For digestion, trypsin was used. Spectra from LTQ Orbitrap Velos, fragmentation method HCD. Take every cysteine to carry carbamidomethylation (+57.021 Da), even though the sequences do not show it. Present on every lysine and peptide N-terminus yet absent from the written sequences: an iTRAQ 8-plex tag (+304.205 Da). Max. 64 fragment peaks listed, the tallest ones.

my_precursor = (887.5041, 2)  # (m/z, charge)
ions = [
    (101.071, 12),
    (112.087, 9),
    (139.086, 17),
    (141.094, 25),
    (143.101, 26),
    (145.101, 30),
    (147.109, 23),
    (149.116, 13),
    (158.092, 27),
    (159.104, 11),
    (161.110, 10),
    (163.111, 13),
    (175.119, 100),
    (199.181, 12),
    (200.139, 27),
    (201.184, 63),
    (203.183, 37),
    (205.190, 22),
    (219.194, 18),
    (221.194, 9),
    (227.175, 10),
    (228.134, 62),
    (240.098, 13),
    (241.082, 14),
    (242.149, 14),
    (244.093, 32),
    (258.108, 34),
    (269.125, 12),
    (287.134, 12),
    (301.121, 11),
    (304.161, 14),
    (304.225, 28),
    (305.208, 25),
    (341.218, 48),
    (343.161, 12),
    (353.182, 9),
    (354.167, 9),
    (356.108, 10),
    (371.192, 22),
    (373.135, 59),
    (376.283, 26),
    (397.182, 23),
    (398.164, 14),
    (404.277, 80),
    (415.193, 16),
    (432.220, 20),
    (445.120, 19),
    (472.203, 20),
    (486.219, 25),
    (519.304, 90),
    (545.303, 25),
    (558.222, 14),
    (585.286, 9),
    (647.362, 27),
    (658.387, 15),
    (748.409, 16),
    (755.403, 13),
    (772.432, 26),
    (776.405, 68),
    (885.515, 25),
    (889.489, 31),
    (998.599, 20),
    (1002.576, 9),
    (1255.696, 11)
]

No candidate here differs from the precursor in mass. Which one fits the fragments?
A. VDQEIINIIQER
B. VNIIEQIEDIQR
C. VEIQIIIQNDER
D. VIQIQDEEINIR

VDQEIINIIQER, listed as A.

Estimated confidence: 0.99
Ion assignments: 101.07 (Q immonium); 112.09 (R-NH3 immonium); 158.09 (y1-NH3); 175.12 (y1); 199.18 (internal II-CO); 200.14 (internal IN-CO); 227.18 (internal II); 228.13 (internal IN); 240.10 (internal QE-H2O); 242.15 (internal IQ); 244.09 (internal DQ); 258.11 (internal QE); 287.13 (y2-NH3); 304.16 (y2); 305.21 (whole tag); 341.22 (internal IIN); 353.18 (internal QEI-H2O); 371.19 (internal QEI); 373.14 (internal DQE); 376.28 (a1); 404.28 (b1); 415.19 (y3-NH3); 432.22 (y3); 486.22 (internal DQEI); 519.30 (b2); 545.30 (y4); 647.36 (b3); 658.39 (y5); 748.41 (a4); 755.40 (y6-NH3); 772.43 (y6); 776.41 (b4); 885.52 (y7); 889.49 (b5); 998.60 (y8); 1002.58 (b6); 1255.70 (y10)